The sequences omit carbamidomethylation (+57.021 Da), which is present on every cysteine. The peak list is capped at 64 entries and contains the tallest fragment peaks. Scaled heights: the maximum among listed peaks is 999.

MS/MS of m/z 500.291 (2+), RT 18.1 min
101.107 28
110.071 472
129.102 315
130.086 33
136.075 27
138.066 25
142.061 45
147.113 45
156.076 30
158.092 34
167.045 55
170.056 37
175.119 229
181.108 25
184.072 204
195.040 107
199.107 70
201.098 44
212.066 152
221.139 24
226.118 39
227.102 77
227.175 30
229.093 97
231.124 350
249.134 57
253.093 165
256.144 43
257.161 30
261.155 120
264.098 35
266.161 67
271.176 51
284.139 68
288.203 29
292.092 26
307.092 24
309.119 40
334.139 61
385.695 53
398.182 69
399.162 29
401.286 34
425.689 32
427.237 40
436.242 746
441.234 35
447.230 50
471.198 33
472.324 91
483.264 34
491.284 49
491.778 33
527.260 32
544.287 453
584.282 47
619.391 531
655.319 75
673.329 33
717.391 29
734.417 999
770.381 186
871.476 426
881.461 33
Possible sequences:
  KHDFAIIR 0.99
PTMs: none
Bond coverage: 7 of 7
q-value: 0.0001
From protein: 2-oxoadipate dehydrogenase complex component E1 (DHTKD1, Q96HY7)
Protein positions: 827-834
Taxon: Homo sapiens
Neutral mass: 998.567 Da
Labelled peaks: 734.417 y6, 436.242 y7(2+), 619.391 y5, 110.071 imm H, 871.476 y7, 175.119 y1, 253.093 int(HD), 472.324 y4, 266.161 b2, 334.139 int(DFA), 249.134 b2-NH3, 271.176 y2-NH3, 491.284 precursor-H2O(2+), 427.237 y7-H2O(2+), 401.286 y3, 158.092 y1-NH3, 491.778 precursor-NH3(2+), 471.198 int(HDFA), 227.175 int(II), 288.203 y2, 717.391 y6-NH3, 101.107 a1

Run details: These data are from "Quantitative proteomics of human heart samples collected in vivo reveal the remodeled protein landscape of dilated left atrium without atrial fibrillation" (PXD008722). Sample: Homo sapiens. Experimental condition: material: right atrium biopsy; clinical group: mitral valve regurgitation; fraction: 4. Proteins were subjected to digestion with trypsin. Mass spectrometer: Q Exactive. Fragmentation method: HCD.